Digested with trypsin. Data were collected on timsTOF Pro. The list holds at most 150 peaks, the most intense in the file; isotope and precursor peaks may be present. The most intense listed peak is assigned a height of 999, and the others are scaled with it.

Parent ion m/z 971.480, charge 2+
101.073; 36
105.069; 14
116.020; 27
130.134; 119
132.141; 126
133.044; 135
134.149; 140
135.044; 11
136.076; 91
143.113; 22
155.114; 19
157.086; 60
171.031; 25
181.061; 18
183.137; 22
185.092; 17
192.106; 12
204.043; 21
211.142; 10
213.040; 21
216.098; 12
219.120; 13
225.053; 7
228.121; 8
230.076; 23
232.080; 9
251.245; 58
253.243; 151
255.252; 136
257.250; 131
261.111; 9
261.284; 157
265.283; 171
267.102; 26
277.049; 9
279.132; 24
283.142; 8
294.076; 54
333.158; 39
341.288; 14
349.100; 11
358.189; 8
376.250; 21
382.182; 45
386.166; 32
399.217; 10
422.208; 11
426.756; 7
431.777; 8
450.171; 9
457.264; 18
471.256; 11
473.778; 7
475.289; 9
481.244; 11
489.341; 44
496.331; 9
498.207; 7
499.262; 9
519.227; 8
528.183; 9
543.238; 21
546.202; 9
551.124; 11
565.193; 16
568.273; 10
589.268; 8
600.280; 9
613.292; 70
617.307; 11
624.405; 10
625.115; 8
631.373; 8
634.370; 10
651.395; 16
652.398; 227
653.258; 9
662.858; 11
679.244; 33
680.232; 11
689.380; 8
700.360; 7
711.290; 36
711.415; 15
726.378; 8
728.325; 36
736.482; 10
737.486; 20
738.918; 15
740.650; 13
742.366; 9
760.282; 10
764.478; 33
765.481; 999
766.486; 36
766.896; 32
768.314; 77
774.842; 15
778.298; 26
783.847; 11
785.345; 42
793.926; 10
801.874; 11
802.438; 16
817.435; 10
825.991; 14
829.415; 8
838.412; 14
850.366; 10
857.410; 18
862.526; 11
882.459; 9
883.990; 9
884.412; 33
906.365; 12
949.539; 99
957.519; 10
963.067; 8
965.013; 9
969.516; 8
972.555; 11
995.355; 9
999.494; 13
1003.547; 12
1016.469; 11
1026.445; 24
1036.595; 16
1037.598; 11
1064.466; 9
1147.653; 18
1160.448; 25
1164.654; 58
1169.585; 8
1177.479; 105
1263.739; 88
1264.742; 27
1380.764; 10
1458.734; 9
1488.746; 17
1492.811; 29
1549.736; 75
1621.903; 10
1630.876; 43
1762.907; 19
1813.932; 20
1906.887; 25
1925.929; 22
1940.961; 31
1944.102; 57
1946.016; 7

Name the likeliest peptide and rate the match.
1. (+304.21)-ALYIPSSQVNDGVC(+57.02)D (high)

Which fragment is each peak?
130.134	reporter ion
132.141	reporter ion
133.044	immonium C(cam)
134.149	reporter ion
136.076	immonium Y
185.092	internal PS
211.142	internal IP
216.098	internal SQ
230.076	internal ND
294.076	y2
376.250	b1
386.166	internal VNDG
450.171	y4
489.341	b2
565.193	y5
613.292	internal PSSQVN
624.405	a3
652.398	b3
679.244	y6
737.486	a4
760.282	y7-H2O
765.481	b4
766.486	b4 iso1
778.298	y7
862.526	b5
906.365	y8
1036.595	b7
1037.598	b7 iso1
1147.653	b8-NH3
1160.448	y11-NH3
1164.654	b8
1177.479	y11
1263.739	b9
1264.742	b9 iso1
1492.811	b11
1630.876	b13-H2O

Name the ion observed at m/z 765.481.
m/z 765.481 is labelled b4, which refers to the first 4 residues (ALYI), charge 1+.

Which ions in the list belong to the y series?
y2, y4, y5, y6, y7, y8 and y11.

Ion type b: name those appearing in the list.
b1, b2, b3, b4, b5, b7, b8, b9 and b11.